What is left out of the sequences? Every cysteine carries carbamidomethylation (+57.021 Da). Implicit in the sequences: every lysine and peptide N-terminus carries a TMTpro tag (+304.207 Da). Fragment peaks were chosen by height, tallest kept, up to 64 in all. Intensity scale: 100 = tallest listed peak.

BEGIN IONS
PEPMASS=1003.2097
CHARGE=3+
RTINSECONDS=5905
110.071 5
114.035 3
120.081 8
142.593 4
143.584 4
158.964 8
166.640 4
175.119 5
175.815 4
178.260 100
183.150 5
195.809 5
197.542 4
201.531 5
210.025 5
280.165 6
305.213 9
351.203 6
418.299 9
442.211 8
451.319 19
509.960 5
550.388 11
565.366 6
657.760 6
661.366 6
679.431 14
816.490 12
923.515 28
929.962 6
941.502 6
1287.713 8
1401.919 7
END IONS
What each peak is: 451.319 (y1), 550.388 (y2), 679.431 (y3), 816.490 (y4), 1287.713 (y9), 418.299 (b1), 565.366 (b2), 923.515 (b5), 442.211 (PLCA internal), 110.071 (immonium H), 120.081 (immonium F), 305.213 (tag ion)
Putative peptide: LFQTEPLCAIQDAEGTIHEVK, 0.90
Modified residues: only the fixed ones
Mass error: +3.0 ppm
Bond coverage: 8 of 20
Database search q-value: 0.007
Organism: Mus musculus
Neutral mass: 3006.607 Da
Order not shown by the fragments: Q3-E5, P6-D12, A13-I17

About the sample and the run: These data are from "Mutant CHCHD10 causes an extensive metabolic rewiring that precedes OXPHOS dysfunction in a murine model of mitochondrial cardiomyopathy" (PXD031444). Derived from Mus musculus. Proteins were cut into peptides with trypsin. Instrument and fragmentation method: Orbitrap Fusion Lumos, HCD.